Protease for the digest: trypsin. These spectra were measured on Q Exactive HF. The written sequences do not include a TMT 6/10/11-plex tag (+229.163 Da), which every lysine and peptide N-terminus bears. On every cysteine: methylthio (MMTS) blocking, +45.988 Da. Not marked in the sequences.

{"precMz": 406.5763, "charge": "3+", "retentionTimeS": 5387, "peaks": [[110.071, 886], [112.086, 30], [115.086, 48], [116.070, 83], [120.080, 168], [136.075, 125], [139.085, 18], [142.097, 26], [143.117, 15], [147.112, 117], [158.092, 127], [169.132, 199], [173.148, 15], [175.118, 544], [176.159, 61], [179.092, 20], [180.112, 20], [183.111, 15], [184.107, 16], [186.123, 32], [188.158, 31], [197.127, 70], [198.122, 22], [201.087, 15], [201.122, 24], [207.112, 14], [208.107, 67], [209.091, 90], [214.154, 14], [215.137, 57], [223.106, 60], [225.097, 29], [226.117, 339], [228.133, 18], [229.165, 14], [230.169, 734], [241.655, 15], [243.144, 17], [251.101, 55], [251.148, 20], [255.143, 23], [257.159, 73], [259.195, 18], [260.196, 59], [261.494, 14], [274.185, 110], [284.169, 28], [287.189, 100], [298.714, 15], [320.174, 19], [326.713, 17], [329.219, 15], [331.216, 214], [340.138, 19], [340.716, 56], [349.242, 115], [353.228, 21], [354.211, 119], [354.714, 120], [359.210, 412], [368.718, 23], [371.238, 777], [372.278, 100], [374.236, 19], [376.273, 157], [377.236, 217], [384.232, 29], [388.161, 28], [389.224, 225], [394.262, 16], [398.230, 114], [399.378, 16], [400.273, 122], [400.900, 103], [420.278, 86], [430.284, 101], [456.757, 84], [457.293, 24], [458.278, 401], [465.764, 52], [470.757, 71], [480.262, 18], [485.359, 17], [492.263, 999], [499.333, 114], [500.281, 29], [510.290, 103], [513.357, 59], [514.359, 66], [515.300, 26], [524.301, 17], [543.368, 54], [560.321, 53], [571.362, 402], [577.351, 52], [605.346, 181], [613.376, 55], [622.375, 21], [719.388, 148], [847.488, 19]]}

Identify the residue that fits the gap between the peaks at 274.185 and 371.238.
The interval measures 97.053 and matches proline (P), residue mass 97.053.

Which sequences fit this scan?
GINFVSPVR
Conf.: 90%
Close rivals: n/a

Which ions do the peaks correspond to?
  112.086 immonium R-NH3
  120.080 immonium F
  158.092 y1-NH3
  175.118 y1
  186.123 y3++
  230.169 whole tag
  257.159 y2-NH3
  259.195 a1
  274.185 y2
  287.189 b1
  353.228 y3-H2O
  354.211 y3-NH3
  371.238 y3
  372.278 a2
  400.273 b2
  400.900 precursor-NH3+++
  847.488 b6

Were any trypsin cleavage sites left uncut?
The peptide contains none.

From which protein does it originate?
Dipeptidyl peptidase 1 (Ctsc, P80067, Rattus norvegicus), residues 241 to 249.

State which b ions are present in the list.
b1, b2 and b6.

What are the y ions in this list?
y1, y2 and y3.